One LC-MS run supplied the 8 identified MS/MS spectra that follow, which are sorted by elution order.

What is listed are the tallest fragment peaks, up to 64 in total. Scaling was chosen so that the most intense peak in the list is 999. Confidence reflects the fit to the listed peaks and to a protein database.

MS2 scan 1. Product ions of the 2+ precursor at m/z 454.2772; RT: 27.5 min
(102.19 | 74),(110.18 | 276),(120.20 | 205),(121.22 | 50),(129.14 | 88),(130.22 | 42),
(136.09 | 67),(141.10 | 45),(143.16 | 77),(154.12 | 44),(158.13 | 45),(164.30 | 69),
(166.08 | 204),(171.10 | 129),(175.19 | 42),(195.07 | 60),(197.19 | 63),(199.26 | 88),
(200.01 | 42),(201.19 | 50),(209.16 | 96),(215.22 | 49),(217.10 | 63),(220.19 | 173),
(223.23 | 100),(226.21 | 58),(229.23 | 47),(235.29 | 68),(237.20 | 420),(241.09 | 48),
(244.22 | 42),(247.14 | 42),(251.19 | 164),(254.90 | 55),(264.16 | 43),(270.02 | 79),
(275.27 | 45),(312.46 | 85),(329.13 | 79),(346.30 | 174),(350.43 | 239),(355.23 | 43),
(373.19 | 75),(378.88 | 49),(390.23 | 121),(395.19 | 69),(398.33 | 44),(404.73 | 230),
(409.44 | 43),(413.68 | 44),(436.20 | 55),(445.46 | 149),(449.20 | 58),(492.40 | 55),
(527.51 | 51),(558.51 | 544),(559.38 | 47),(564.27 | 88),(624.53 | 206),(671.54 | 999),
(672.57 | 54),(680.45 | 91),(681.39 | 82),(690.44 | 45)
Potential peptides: {"VHIIVNGR": "very strong"}
Interpreted peaks:
(102.19 | 74) <n/a>,(110.18 | 276) <immonium H>,(120.20 | 205) <n/a>,(121.22 | 50) <n/a>,(129.14 | 88) <n/a>,(130.22 | 42) <n/a>,
(136.09 | 67) <n/a>,(141.10 | 45) <n/a>,(143.16 | 77) <n/a>,(154.12 | 44) <n/a>,(158.13 | 45) <n/a>,(164.30 | 69) <n/a>,
(166.08 | 204) <n/a>,(171.10 | 129) <n/a>,(175.19 | 42) <y1+>,(195.07 | 60) <n/a>,(197.19 | 63) <n/a>,(199.26 | 88) <n/a>,
(200.01 | 42) <n/a>,(201.19 | 50) <n/a>,(209.16 | 96) <a2+>,(215.22 | 49) <y2-NH3+>,(217.10 | 63) <n/a>,(220.19 | 173) <n/a>,
(223.23 | 100) <y4++ or b4-H2O++>,(226.21 | 58) <n/a>,(229.23 | 47) <n/a>,(235.29 | 68) <n/a>,(237.20 | 420) <b2+>,(241.09 | 48) <n/a>,
(244.22 | 42) <n/a>,(247.14 | 42) <n/a>,(251.19 | 164) <n/a>,(254.90 | 55) <n/a>,(264.16 | 43) <n/a>,(270.02 | 79) <n/a>,
(275.27 | 45) <n/a>,(312.46 | 85) <n/a>,(329.13 | 79) <n/a>,(346.30 | 174) <y3+>,(350.43 | 239) <b3+>,(355.23 | 43) <n/a>,
(373.19 | 75) <n/a>,(378.88 | 49) <n/a>,(390.23 | 121) <n/a>,(395.19 | 69) <n/a>,(398.33 | 44) <n/a>,(404.73 | 230) <n/a>,
(409.44 | 43) <n/a>,(413.68 | 44) <n/a>,(436.20 | 55) <n/a>,(445.46 | 149) <n/a>,(449.20 | 58) <n/a>,(492.40 | 55) <n/a>,
(527.51 | 51) <n/a>,(558.51 | 544) <y5+>,(559.38 | 47) <y5+ isotope>,(564.27 | 88) <n/a>,(624.53 | 206) <n/a>,(671.54 | 999) <y6+>,
(672.57 | 54) <y6+ isotope>,(680.45 | 91) <n/a>,(681.39 | 82) <n/a>,(690.44 | 45) <n/a>

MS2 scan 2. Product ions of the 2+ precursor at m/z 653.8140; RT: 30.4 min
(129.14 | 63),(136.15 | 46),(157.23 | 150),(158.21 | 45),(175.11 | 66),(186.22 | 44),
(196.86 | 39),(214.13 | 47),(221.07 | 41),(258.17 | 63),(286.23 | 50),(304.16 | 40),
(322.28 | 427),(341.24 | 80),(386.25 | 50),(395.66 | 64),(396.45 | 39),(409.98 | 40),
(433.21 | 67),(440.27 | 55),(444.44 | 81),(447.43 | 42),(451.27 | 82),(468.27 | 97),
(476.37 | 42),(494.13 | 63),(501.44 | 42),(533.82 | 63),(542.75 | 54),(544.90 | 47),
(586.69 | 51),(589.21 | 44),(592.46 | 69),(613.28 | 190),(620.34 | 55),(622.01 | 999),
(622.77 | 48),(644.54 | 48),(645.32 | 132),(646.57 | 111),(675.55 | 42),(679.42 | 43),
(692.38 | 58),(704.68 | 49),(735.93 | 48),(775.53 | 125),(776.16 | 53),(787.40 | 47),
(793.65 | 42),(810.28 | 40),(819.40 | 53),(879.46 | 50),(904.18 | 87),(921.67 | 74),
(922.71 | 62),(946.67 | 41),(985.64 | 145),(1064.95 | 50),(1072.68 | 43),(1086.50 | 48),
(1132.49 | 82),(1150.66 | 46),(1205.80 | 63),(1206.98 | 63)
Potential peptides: {"RPVDM(ox)SGPEFR": "very strong"}
Interpreted peaks:
(129.14 | 63) <a1+>,(136.15 | 46) <n/a>,(157.23 | 150) <y1-H2O+>,(158.21 | 45) <n/a>,(175.11 | 66) <y1+>,(186.22 | 44) <n/a>,
(196.86 | 39) <n/a>,(214.13 | 47) <n/a>,(221.07 | 41) <n/a>,(258.17 | 63) <n/a>,(286.23 | 50) <n/a>,(304.16 | 40) <y2-H2O+>,
(322.28 | 427) <y2+>,(341.24 | 80) <n/a>,(386.25 | 50) <n/a>,(395.66 | 64) <n/a>,(396.45 | 39) <n/a>,(409.98 | 40) <n/a>,
(433.21 | 67) <y3-H2O+>,(440.27 | 55) <a4+>,(444.44 | 81) <n/a>,(447.43 | 42) <n/a>,(451.27 | 82) <y3+ or b4-NH3+>,(468.27 | 97) <b4+>,
(476.37 | 42) <n/a>,(494.13 | 63) <n/a>,(501.44 | 42) <n/a>,(533.82 | 63) <n/a>,(542.75 | 54) <n/a>,(544.90 | 47) <n/a>,
(586.69 | 51) <n/a>,(589.21 | 44) <n/a>,(592.46 | 69) <n/a>,(613.28 | 190) <n/a>,(620.34 | 55) <n/a>,(622.01 | 999) <n/a>,
(622.77 | 48) <n/a>,(644.54 | 48) <n/a>,(645.32 | 132) <n/a>,(646.57 | 111) <n/a>,(675.55 | 42) <n/a>,(679.42 | 43) <n/a>,
(692.38 | 58) <y6+>,(704.68 | 49) <n/a>,(735.93 | 48) <n/a>,(775.53 | 125) <n/a>,(776.16 | 53) <n/a>,(787.40 | 47) <n/a>,
(793.65 | 42) <n/a>,(810.28 | 40) <n/a>,(819.40 | 53) <n/a>,(879.46 | 50) <n/a>,(904.18 | 87) <n/a>,(921.67 | 74) <n/a>,
(922.71 | 62) <n/a>,(946.67 | 41) <n/a>,(985.64 | 145) <b9+>,(1064.95 | 50) <n/a>,(1072.68 | 43) <n/a>,(1086.50 | 48) <n/a>,
(1132.49 | 82) <b10+>,(1150.66 | 46) <y10+>,(1205.80 | 63) <n/a>,(1206.98 | 63) <n/a>

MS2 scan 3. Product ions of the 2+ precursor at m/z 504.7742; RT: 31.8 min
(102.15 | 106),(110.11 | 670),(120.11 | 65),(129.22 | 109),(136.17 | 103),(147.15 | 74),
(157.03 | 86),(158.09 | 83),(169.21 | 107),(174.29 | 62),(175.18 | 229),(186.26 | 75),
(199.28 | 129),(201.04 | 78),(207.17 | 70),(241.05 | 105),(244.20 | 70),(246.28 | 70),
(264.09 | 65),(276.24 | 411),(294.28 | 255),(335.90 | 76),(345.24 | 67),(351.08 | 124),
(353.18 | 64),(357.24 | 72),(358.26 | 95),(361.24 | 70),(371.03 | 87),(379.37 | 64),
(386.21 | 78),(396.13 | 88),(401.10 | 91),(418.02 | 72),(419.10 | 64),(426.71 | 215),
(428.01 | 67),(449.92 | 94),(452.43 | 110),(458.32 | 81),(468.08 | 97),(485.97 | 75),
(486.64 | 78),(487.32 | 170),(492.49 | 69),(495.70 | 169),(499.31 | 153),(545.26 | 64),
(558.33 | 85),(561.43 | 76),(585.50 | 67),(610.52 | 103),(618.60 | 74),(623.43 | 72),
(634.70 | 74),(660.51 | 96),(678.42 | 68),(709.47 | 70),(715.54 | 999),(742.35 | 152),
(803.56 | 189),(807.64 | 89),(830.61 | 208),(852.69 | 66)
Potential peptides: {"GVHPMQALR": "very strong"}
Interpreted peaks:
(102.15 | 106) <n/a>,(110.11 | 670) <immonium H>,(120.11 | 65) <n/a>,(129.22 | 109) <a2+>,(136.17 | 103) <n/a>,(147.15 | 74) <n/a>,
(157.03 | 86) <b2+>,(158.09 | 83) <n/a>,(169.21 | 107) <n/a>,(174.29 | 62) <n/a>,(175.18 | 229) <y1+>,(186.26 | 75) <n/a>,
(199.28 | 129) <n/a>,(201.04 | 78) <n/a>,(207.17 | 70) <n/a>,(241.05 | 105) <n/a>,(244.20 | 70) <y4++>,(246.28 | 70) <n/a>,
(264.09 | 65) <n/a>,(276.24 | 411) <b3-H2O+>,(294.28 | 255) <b3+>,(335.90 | 76) <n/a>,(345.24 | 67) <n/a>,(351.08 | 124) <n/a>,
(353.18 | 64) <n/a>,(357.24 | 72) <n/a>,(358.26 | 95) <y6++>,(361.24 | 70) <n/a>,(371.03 | 87) <n/a>,(379.37 | 64) <n/a>,
(386.21 | 78) <n/a>,(396.13 | 88) <n/a>,(401.10 | 91) <n/a>,(418.02 | 72) <n/a>,(419.10 | 64) <n/a>,(426.71 | 215) <y7++>,
(428.01 | 67) <n/a>,(449.92 | 94) <n/a>,(452.43 | 110) <n/a>,(458.32 | 81) <n/a>,(468.08 | 97) <n/a>,(485.97 | 75) <n/a>,
(486.64 | 78) <n/a>,(487.32 | 170) <y4+>,(492.49 | 69) <n/a>,(495.70 | 169) <precursor-H2O++>,(499.31 | 153) <n/a>,(545.26 | 64) <n/a>,
(558.33 | 85) <n/a>,(561.43 | 76) <n/a>,(585.50 | 67) <n/a>,(610.52 | 103) <n/a>,(618.60 | 74) <y5+>,(623.43 | 72) <n/a>,
(634.70 | 74) <n/a>,(660.51 | 96) <n/a>,(678.42 | 68) <n/a>,(709.47 | 70) <n/a>,(715.54 | 999) <y6+>,(742.35 | 152) <n/a>,
(803.56 | 189) <n/a>,(807.64 | 89) <n/a>,(830.61 | 208) <n/a>,(852.69 | 66) <y7+>

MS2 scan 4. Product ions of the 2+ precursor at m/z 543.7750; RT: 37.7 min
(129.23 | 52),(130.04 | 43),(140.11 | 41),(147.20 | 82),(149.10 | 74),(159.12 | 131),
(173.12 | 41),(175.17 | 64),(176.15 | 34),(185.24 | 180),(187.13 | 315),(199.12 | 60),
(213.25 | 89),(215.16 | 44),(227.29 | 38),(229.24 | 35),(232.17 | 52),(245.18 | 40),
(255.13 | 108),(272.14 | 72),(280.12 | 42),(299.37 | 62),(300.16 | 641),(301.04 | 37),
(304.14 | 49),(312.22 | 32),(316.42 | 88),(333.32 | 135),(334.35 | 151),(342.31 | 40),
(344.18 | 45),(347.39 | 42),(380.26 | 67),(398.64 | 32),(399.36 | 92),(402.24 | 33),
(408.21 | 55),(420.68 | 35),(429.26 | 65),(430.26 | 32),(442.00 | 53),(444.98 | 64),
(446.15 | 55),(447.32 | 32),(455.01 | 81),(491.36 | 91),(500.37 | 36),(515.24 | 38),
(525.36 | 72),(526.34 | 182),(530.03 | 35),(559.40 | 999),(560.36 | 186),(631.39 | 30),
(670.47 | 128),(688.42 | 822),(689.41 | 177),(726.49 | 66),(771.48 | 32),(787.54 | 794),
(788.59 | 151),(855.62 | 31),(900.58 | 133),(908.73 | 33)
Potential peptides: {"DALVEPETGR": "very strong"}
Interpreted peaks:
(129.23 | 52) <n/a>,(130.04 | 43) <n/a>,(140.11 | 41) <n/a>,(147.20 | 82) <n/a>,(149.10 | 74) <n/a>,(159.12 | 131) <a2+>,
(173.12 | 41) <n/a>,(175.17 | 64) <y1+>,(176.15 | 34) <n/a>,(185.24 | 180) <n/a>,(187.13 | 315) <b2+>,(199.12 | 60) <n/a>,
(213.25 | 89) <n/a>,(215.16 | 44) <n/a>,(227.29 | 38) <n/a>,(229.24 | 35) <n/a>,(232.17 | 52) <y2+>,(245.18 | 40) <n/a>,
(255.13 | 108) <n/a>,(272.14 | 72) <n/a>,(280.12 | 42) <n/a>,(299.37 | 62) <n/a>,(300.16 | 641) <b3+>,(301.04 | 37) <n/a>,
(304.14 | 49) <n/a>,(312.22 | 32) <n/a>,(316.42 | 88) <n/a>,(333.32 | 135) <y3+>,(334.35 | 151) <n/a>,(342.31 | 40) <n/a>,
(344.18 | 45) <n/a>,(347.39 | 42) <n/a>,(380.26 | 67) <n/a>,(398.64 | 32) <n/a>,(399.36 | 92) <b4+>,(402.24 | 33) <n/a>,
(408.21 | 55) <n/a>,(420.68 | 35) <n/a>,(429.26 | 65) <n/a>,(430.26 | 32) <n/a>,(442.00 | 53) <n/a>,(444.98 | 64) <n/a>,
(446.15 | 55) <n/a>,(447.32 | 32) <n/a>,(455.01 | 81) <n/a>,(491.36 | 91) <n/a>,(500.37 | 36) <a5+>,(515.24 | 38) <n/a>,
(525.36 | 72) <n/a>,(526.34 | 182) <n/a>,(530.03 | 35) <n/a>,(559.40 | 999) <y5+>,(560.36 | 186) <y5+ isotope>,(631.39 | 30) <n/a>,
(670.47 | 128) <y6-H2O+>,(688.42 | 822) <y6+>,(689.41 | 177) <y6+ isotope>,(726.49 | 66) <a7+>,(771.48 | 32) <n/a>,(787.54 | 794) <y7+>,
(788.59 | 151) <y7+ isotope>,(855.62 | 31) <b8+>,(900.58 | 133) <y8+>,(908.73 | 33) <n/a>

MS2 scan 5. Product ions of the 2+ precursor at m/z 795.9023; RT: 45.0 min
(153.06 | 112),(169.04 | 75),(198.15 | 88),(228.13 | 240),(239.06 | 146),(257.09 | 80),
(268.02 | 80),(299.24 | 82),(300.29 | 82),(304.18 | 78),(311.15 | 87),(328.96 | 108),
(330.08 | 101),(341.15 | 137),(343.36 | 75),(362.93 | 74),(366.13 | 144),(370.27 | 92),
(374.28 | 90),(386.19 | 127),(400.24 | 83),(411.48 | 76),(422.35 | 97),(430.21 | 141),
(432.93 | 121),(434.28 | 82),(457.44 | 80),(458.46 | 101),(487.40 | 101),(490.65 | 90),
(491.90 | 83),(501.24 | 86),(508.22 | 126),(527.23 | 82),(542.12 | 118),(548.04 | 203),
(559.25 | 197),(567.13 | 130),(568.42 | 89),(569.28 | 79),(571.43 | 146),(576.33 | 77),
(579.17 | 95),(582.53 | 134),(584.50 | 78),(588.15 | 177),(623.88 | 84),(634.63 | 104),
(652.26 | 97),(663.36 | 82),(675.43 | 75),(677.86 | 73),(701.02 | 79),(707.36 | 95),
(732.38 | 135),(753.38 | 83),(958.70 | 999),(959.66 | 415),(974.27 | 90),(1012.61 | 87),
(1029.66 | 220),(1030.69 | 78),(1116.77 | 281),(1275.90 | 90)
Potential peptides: {"ASGTSASAPADSTLNLK": "strong"}
Interpreted peaks:
(153.06 | 112) <n/a>,(169.04 | 75) <n/a>,(198.15 | 88) <b3-H2O+>,(228.13 | 240) <n/a>,(239.06 | 146) <n/a>,(257.09 | 80) <n/a>,
(268.02 | 80) <n/a>,(299.24 | 82) <b4-H2O+>,(300.29 | 82) <n/a>,(304.18 | 78) <n/a>,(311.15 | 87) <n/a>,(328.96 | 108) <n/a>,
(330.08 | 101) <n/a>,(341.15 | 137) <n/a>,(343.36 | 75) <n/a>,(362.93 | 74) <n/a>,(366.13 | 144) <n/a>,(370.27 | 92) <n/a>,
(374.28 | 90) <y3+>,(386.19 | 127) <b5-H2O+>,(400.24 | 83) <n/a>,(411.48 | 76) <n/a>,(422.35 | 97) <n/a>,(430.21 | 141) <n/a>,
(432.93 | 121) <n/a>,(434.28 | 82) <n/a>,(457.44 | 80) <b6-H2O+>,(458.46 | 101) <n/a>,(487.40 | 101) <y4+>,(490.65 | 90) <n/a>,
(491.90 | 83) <n/a>,(501.24 | 86) <n/a>,(508.22 | 126) <n/a>,(527.23 | 82) <n/a>,(542.12 | 118) <n/a>,(548.04 | 203) <n/a>,
(559.25 | 197) <n/a>,(567.13 | 130) <n/a>,(568.42 | 89) <n/a>,(569.28 | 79) <n/a>,(571.43 | 146) <y5-NH3+>,(576.33 | 77) <n/a>,
(579.17 | 95) <n/a>,(582.53 | 134) <n/a>,(584.50 | 78) <n/a>,(588.15 | 177) <n/a>,(623.88 | 84) <n/a>,(634.63 | 104) <n/a>,
(652.26 | 97) <n/a>,(663.36 | 82) <n/a>,(675.43 | 75) <y6+>,(677.86 | 73) <n/a>,(701.02 | 79) <n/a>,(707.36 | 95) <n/a>,
(732.38 | 135) <n/a>,(753.38 | 83) <n/a>,(958.70 | 999) <y9+>,(959.66 | 415) <y9+ isotope>,(974.27 | 90) <n/a>,(1012.61 | 87) <y10-NH3+>,
(1029.66 | 220) <y10+>,(1030.69 | 78) <y10+ isotope>,(1116.77 | 281) <y11+>,(1275.90 | 90) <n/a>

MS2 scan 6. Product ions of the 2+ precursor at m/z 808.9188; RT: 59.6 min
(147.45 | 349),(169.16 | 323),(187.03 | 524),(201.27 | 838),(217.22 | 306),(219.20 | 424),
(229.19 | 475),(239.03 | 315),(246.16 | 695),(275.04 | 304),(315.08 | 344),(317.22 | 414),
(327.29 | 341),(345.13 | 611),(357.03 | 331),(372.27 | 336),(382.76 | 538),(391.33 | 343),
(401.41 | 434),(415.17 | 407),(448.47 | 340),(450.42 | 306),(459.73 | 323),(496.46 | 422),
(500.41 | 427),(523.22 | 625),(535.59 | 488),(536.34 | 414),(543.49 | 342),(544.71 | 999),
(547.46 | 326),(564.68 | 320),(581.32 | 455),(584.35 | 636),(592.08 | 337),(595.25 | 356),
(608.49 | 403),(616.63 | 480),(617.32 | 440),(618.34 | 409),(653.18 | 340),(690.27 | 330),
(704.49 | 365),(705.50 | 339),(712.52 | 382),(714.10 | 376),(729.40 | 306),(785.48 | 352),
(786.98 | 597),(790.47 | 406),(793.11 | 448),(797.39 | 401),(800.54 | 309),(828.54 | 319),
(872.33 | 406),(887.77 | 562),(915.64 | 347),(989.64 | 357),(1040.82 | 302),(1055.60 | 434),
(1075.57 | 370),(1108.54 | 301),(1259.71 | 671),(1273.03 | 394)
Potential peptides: {"MNVAGETPLTVTAGQK": "strong"}
Interpreted peaks:
(147.45 | 349) <n/a>,(169.16 | 323) <n/a>,(187.03 | 524) <n/a>,(201.27 | 838) <n/a>,(217.22 | 306) <n/a>,(219.20 | 424) <n/a>,
(229.19 | 475) <n/a>,(239.03 | 315) <n/a>,(246.16 | 695) <b2+>,(275.04 | 304) <y2+>,(315.08 | 344) <n/a>,(317.22 | 414) <a3+>,
(327.29 | 341) <n/a>,(345.13 | 611) <b3+>,(357.03 | 331) <n/a>,(372.27 | 336) <n/a>,(382.76 | 538) <n/a>,(391.33 | 343) <n/a>,
(401.41 | 434) <n/a>,(415.17 | 407) <n/a>,(448.47 | 340) <n/a>,(450.42 | 306) <n/a>,(459.73 | 323) <n/a>,(496.46 | 422) <n/a>,
(500.41 | 427) <n/a>,(523.22 | 625) <n/a>,(535.59 | 488) <n/a>,(536.34 | 414) <n/a>,(543.49 | 342) <n/a>,(544.71 | 999) <n/a>,
(547.46 | 326) <n/a>,(564.68 | 320) <n/a>,(581.32 | 455) <n/a>,(584.35 | 636) <n/a>,(592.08 | 337) <n/a>,(595.25 | 356) <n/a>,
(608.49 | 403) <n/a>,(616.63 | 480) <n/a>,(617.32 | 440) <n/a>,(618.34 | 409) <n/a>,(653.18 | 340) <n/a>,(690.27 | 330) <n/a>,
(704.49 | 365) <y7+>,(705.50 | 339) <n/a>,(712.52 | 382) <n/a>,(714.10 | 376) <n/a>,(729.40 | 306) <n/a>,(785.48 | 352) <n/a>,
(786.98 | 597) <n/a>,(790.47 | 406) <n/a>,(793.11 | 448) <n/a>,(797.39 | 401) <n/a>,(800.54 | 309) <n/a>,(828.54 | 319) <n/a>,
(872.33 | 406) <n/a>,(887.77 | 562) <n/a>,(915.64 | 347) <n/a>,(989.64 | 357) <n/a>,(1040.82 | 302) <n/a>,(1055.60 | 434) <n/a>,
(1075.57 | 370) <n/a>,(1108.54 | 301) <n/a>,(1259.71 | 671) <n/a>,(1273.03 | 394) <n/a>

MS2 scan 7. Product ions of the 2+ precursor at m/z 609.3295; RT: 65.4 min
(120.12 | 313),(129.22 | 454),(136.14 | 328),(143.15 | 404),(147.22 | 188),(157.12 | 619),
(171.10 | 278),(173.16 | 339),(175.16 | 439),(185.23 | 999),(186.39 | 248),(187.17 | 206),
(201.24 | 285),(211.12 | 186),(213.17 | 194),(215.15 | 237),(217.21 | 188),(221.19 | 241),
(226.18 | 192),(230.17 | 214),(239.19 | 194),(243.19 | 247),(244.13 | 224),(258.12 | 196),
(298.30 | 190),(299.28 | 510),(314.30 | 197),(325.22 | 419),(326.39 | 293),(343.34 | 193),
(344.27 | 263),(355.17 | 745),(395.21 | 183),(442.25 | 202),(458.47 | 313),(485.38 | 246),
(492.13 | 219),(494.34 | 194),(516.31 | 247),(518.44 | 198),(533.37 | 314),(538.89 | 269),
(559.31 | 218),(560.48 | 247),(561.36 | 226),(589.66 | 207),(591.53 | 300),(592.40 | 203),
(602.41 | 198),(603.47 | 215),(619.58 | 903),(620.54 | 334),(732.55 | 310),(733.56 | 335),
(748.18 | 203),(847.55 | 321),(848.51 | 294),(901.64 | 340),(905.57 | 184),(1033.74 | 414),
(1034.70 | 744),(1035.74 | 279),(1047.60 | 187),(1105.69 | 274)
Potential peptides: {"LAGEDIPLYAR": "very strong"}
Interpreted peaks:
(120.12 | 313) <n/a>,(129.22 | 454) <n/a>,(136.14 | 328) <immonium Y>,(143.15 | 404) <n/a>,(147.22 | 188) <n/a>,(157.12 | 619) <a2+ or y1-H2O+>,
(171.10 | 278) <n/a>,(173.16 | 339) <n/a>,(175.16 | 439) <y1+>,(185.23 | 999) <b2+>,(186.39 | 248) <n/a>,(187.17 | 206) <n/a>,
(201.24 | 285) <n/a>,(211.12 | 186) <n/a>,(213.17 | 194) <n/a>,(215.15 | 237) <n/a>,(217.21 | 188) <n/a>,(221.19 | 241) <n/a>,
(226.18 | 192) <n/a>,(230.17 | 214) <n/a>,(239.19 | 194) <n/a>,(243.19 | 247) <n/a>,(244.13 | 224) <n/a>,(258.12 | 196) <n/a>,
(298.30 | 190) <n/a>,(299.28 | 510) <n/a>,(314.30 | 197) <n/a>,(325.22 | 419) <n/a>,(326.39 | 293) <n/a>,(343.34 | 193) <a4+>,
(344.27 | 263) <n/a>,(355.17 | 745) <n/a>,(395.21 | 183) <n/a>,(442.25 | 202) <n/a>,(458.47 | 313) <n/a>,(485.38 | 246) <n/a>,
(492.13 | 219) <n/a>,(494.34 | 194) <n/a>,(516.31 | 247) <n/a>,(518.44 | 198) <n/a>,(533.37 | 314) <n/a>,(538.89 | 269) <n/a>,
(559.31 | 218) <n/a>,(560.48 | 247) <n/a>,(561.36 | 226) <n/a>,(589.66 | 207) <n/a>,(591.53 | 300) <n/a>,(592.40 | 203) <n/a>,
(602.41 | 198) <y5-NH3+>,(603.47 | 215) <n/a>,(619.58 | 903) <y5+>,(620.54 | 334) <y5+ isotope>,(732.55 | 310) <y6+>,(733.56 | 335) <n/a>,
(748.18 | 203) <n/a>,(847.55 | 321) <y7+>,(848.51 | 294) <n/a>,(901.64 | 340) <n/a>,(905.57 | 184) <n/a>,(1033.74 | 414) <y9+>,
(1034.70 | 744) <n/a>,(1035.74 | 279) <n/a>,(1047.60 | 187) <n/a>,(1105.69 | 274) <n/a>

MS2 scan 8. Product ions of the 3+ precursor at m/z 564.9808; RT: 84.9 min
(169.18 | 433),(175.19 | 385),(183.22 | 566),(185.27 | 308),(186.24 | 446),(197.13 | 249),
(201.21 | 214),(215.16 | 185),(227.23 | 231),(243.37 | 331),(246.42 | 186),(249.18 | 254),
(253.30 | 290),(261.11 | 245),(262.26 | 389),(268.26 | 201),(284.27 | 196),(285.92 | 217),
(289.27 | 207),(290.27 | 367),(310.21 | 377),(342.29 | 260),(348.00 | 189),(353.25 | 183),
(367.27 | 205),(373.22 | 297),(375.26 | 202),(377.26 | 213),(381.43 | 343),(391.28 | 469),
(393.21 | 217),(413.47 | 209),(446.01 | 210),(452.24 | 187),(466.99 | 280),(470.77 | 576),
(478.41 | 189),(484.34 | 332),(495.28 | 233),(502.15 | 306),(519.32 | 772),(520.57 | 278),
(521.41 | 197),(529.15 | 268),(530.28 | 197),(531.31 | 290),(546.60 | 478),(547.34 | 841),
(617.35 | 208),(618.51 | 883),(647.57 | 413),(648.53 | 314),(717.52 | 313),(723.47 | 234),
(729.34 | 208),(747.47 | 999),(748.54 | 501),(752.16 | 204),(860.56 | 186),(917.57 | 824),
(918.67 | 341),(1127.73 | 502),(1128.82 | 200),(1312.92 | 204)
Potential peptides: {"ANPVLAPLGLEVQESR": "very strong"}
Interpreted peaks:
(169.18 | 433) <b2-NH3+>,(175.19 | 385) <y1+>,(183.22 | 566) <n/a>,(185.27 | 308) <n/a>,(186.24 | 446) <b2+>,(197.13 | 249) <n/a>,
(201.21 | 214) <n/a>,(215.16 | 185) <n/a>,(227.23 | 231) <n/a>,(243.37 | 331) <n/a>,(246.42 | 186) <n/a>,(249.18 | 254) <n/a>,
(253.30 | 290) <n/a>,(261.11 | 245) <n/a>,(262.26 | 389) <y2+>,(268.26 | 201) <n/a>,(284.27 | 196) <n/a>,(285.92 | 217) <n/a>,
(289.27 | 207) <n/a>,(290.27 | 367) <n/a>,(310.21 | 377) <n/a>,(342.29 | 260) <n/a>,(348.00 | 189) <n/a>,(353.25 | 183) <n/a>,
(367.27 | 205) <n/a>,(373.22 | 297) <y3-H2O+>,(375.26 | 202) <n/a>,(377.26 | 213) <n/a>,(381.43 | 343) <n/a>,(391.28 | 469) <y3+>,
(393.21 | 217) <n/a>,(413.47 | 209) <n/a>,(446.01 | 210) <n/a>,(452.24 | 187) <n/a>,(466.99 | 280) <n/a>,(470.77 | 576) <n/a>,
(478.41 | 189) <b5-NH3+>,(484.34 | 332) <n/a>,(495.28 | 233) <b5+>,(502.15 | 306) <n/a>,(519.32 | 772) <y4+>,(520.57 | 278) <n/a>,
(521.41 | 197) <n/a>,(529.15 | 268) <n/a>,(530.28 | 197) <n/a>,(531.31 | 290) <n/a>,(546.60 | 478) <n/a>,(547.34 | 841) <n/a>,
(617.35 | 208) <n/a>,(618.51 | 883) <y5+>,(647.57 | 413) <n/a>,(648.53 | 314) <n/a>,(717.52 | 313) <n/a>,(723.47 | 234) <n/a>,
(729.34 | 208) <n/a>,(747.47 | 999) <y6+>,(748.54 | 501) <y6+ isotope>,(752.16 | 204) <n/a>,(860.56 | 186) <y7+>,(917.57 | 824) <y8+>,
(918.67 | 341) <y8+ isotope>,(1127.73 | 502) <y10+>,(1128.82 | 200) <y10+ isotope>,(1312.92 | 204) <n/a>

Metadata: The peptides result from digestion with trypsin. Fragmentation | HCD. Fragment masses are of low resolution, good to about 0.5 m/z.